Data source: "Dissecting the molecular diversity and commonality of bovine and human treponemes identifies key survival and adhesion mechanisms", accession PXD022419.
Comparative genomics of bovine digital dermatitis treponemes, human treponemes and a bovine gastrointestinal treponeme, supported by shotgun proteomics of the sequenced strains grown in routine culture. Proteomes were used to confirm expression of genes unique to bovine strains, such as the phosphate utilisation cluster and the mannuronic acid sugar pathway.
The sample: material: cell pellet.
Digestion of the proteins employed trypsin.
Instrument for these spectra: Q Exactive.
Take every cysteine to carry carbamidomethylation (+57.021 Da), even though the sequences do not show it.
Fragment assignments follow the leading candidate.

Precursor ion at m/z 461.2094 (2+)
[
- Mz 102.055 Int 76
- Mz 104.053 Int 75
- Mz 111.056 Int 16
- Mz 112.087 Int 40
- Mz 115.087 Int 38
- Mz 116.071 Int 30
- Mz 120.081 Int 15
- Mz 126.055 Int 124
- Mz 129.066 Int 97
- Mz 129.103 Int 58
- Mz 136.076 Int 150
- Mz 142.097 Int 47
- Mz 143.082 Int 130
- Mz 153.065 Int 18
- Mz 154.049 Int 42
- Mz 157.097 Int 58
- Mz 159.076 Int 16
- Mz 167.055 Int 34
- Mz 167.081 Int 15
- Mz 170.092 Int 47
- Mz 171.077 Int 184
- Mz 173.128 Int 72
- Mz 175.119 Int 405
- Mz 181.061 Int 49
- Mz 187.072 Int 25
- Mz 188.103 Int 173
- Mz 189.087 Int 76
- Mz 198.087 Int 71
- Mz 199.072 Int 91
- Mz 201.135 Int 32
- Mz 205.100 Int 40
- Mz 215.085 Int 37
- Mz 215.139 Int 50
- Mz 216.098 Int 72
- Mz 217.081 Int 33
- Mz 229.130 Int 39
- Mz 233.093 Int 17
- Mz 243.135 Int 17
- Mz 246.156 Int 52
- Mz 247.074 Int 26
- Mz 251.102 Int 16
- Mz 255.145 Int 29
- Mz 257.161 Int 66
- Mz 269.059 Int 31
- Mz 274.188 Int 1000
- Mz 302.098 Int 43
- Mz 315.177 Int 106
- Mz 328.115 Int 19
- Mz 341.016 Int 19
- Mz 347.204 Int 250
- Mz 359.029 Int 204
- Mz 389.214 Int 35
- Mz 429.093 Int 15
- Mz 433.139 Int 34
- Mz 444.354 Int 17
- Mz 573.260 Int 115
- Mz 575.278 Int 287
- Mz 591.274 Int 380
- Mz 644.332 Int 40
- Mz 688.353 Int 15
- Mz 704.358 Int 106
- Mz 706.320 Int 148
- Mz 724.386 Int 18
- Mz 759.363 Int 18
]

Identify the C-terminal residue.
R, that is, arginine.

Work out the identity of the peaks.
immonium M (104.053), immonium R-NH3 (112.087), int(DA-CO) (159.076), y1 (175.119), int(DA) (187.072), a2 (188.103), b2-H2O (198.087), b2-NH3 (199.072), int(TM-CO) (205.100), int(TM-H2O) (215.085), b2 (216.098), int(TM) (233.093), int(MD) (247.074), y2-NH3 (257.161), y2 (274.188), int(DAD) (302.098), y3 (389.214), int(MDAD) (433.139), y5 (575.278), y6 (706.320)

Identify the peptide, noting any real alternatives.
#1 NTMDADVR: firm

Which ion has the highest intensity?
That's y2 at m/z 274.188, in other words the last 2 residues (VR), charge 1+.

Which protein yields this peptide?
Tyrosine--tRNA ligase (tyrS, A0A0B7H1I0, Treponema phagedenis), residues 255 to 262.

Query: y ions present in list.
y1, y2, y3, y5 and y6.